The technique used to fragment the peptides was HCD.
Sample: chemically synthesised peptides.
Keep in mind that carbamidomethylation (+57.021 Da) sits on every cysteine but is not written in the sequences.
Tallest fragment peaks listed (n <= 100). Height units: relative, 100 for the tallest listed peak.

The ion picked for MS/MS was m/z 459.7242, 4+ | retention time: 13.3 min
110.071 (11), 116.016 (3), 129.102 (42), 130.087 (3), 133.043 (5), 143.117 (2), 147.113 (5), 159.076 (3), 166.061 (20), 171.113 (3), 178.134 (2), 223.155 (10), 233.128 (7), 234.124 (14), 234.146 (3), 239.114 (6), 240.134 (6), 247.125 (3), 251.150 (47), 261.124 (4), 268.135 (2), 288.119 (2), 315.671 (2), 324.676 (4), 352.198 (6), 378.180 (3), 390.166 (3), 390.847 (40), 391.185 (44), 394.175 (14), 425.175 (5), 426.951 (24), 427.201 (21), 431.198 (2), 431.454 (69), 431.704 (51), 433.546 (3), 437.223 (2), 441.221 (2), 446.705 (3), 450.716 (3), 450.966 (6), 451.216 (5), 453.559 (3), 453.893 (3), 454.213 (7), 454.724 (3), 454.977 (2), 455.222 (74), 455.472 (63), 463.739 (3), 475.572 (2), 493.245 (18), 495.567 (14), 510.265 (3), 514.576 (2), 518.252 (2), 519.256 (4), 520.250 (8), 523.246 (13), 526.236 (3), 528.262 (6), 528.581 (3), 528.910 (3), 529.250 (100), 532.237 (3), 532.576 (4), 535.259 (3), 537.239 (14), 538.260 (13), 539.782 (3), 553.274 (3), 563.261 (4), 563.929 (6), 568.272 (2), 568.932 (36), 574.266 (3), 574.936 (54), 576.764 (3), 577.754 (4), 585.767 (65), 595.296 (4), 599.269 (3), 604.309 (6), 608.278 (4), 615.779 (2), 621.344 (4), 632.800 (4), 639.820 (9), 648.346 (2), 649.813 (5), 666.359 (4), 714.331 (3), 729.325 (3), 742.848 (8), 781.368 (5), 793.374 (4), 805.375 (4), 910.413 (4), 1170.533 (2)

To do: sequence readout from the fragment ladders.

The precursor m/z of 459.7242 at charge 4+ translates to a neutral mass of 1834.868 Da.

y ions read from the C-terminal end; the starting point is water plus a proton (19.018):
y1 147.113: +128.095 = K
y2 234.146: +87.033 = S
y3 394.175: +160.029 = C(+57.02)
y4 493.245: +99.070 = V
y5 621.344: +128.099 = K
y6 781.368: +160.024 = C(+57.02)
y7 910.413: +129.045 = E
y9 1170.533: +260.120 = perhaps L/I + M(+15.99), or P + Y (order unknown)
Subtract the last y ion from the whole peptide (MH+): 665.34 = an open gap

b ions read from the N-terminal end; the starting point is a proton (1.007):
b2 251.150: +250.143 = perhaps H + L/I (order unknown)
b3 352.198: +101.048 = T
b? 538.260: +186.062 = perhaps W, or A + D, or E + G (order unknown)
b? 666.359: +128.099 = K

These steps get as far as {250.143}T{186.062}K{260.120}ECKVCSK, leaving the gaps open.

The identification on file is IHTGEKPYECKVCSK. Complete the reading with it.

IH weighs 250.143, for the gap of 250.143.
GE weighs 186.064, for the gap of 186.062.
PY weighs 260.116, for the gap of 260.120.
Whole peptide: calculated 1834.871 Da, measured 1834.868.

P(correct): 0.99
Fragment ions: y1 at 147.113, y2 at 234.146, y3 at 394.175, y4 at 493.245, y4^2+ at 247.125, y5 at 621.344, y6 at 781.368, y6^2+ at 391.185, y6^3+ at 261.124, y7 at 910.413, y8^2+ at 537.239, y9 at 1170.533, y9^2+ at 585.767, y9^3+ at 390.847, y10^2+ at 649.813, y10^3+ at 433.546, y11^2+ at 714.331, y12^2+ at 742.848, y12^3+ at 495.567, y13^2+ at 793.374, y13^3+ at 529.250, y14^3+ at 574.936, y14^4+ at 431.454, b2 at 251.150, b3 at 352.198, b5 at 538.260, b6 at 666.359, b8^2+ at 463.739, b9^2+ at 528.262, b10^2+ at 608.278, b14^3+ at 563.929, y1-H2O at 129.102, y1-NH3 at 130.087, y5-NH3 at 604.309, y7-H2O^2+ at 446.705, y9-H2O^2+ at 576.764, b5-H2O at 520.250, b6-H2O at 648.346, b6-H2O^2+ at 324.676, b9-H2O^2+ at 519.256, b10-H2O^2+ at 599.269, a2 at 223.155, a5 at 510.265, precursor-H2O^4+ at 455.222, precursor-NH3^4+ at 455.472, int. TG at 159.076, int. HT at 239.114, int. TGE at 288.119, int. PYE at 390.166, int. HTGE at 425.175, imm H at 110.071, imm C(cam) at 133.043, y14^4+ 13C at 431.704